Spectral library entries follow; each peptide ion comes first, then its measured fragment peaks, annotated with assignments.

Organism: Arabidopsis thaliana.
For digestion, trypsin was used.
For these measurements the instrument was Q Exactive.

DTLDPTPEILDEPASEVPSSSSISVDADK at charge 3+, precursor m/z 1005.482
[445.198, 5] b4+; [448.206, 2] y4+;
[484.250, 2]; [541.264, 1];
[568.301, 3] int(PEILD); [596.793, 10] y12++;
[625.285, 2] b6-H2O+; [634.309, 6] y6+;
[643.299, 5] b6+; [646.320, 2] y13++;
[651.365, 1]; [697.343, 4] int(PEILDE);
[724.323, 1]; [747.391, 2] y7+;
[766.406, 3]; [834.421, 3] y8+;
[838.416, 2] y17++; [841.392, 1] a8+;
[860.404, 3]; [869.388, 2] b8+;
[895.446, 4]; [921.458, 3] y9+;
[934.454, 1]; [964.468, 2] b9-H2O+;
[982.478, 7] b9+; [996.525, 1];
[1008.492, 7] y10+; [1010.460, 2];
[1046.469, 3]; [1063.510, 4];
[1077.546, 2] b10-H2O+; [1081.513, 2];
[1095.531, 10] y11+; [1174.568, 5] y12-H2O+;
[1180.574, 2]; [1192.574, 100] y12+;
[1210.592, 3] b11+; [1261.593, 2];
[1279.619, 2]; [1291.643, 7] y13+;
[1321.624, 6] b12-H2O+; [1339.638, 17] b12+;
[1507.717, 6] b14+; [1675.806, 7] y17+
Probability: 99%

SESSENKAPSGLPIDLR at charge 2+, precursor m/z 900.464
[598.217, 2]; [613.368, 10] y5+;
[634.232, 2] b6+; [640.872, 3] y12++;
[744.313, 3] b7-H2O+; [762.323, 4] b7+;
[783.474, 2] y7+; [792.421, 7] y15++;
[805.370, 3] a8+; [815.350, 10] b8-H2O+;
[833.365, 29] b8+; [891.955, 13] prec-NH3++;
[967.562, 100] y9+; [1038.600, 44] y10+;
[1166.694, 9] y11+; [1187.560, 7] b12+;
[1280.736, 8] y12+; [1512.717, 14] b15+
Probability: 99%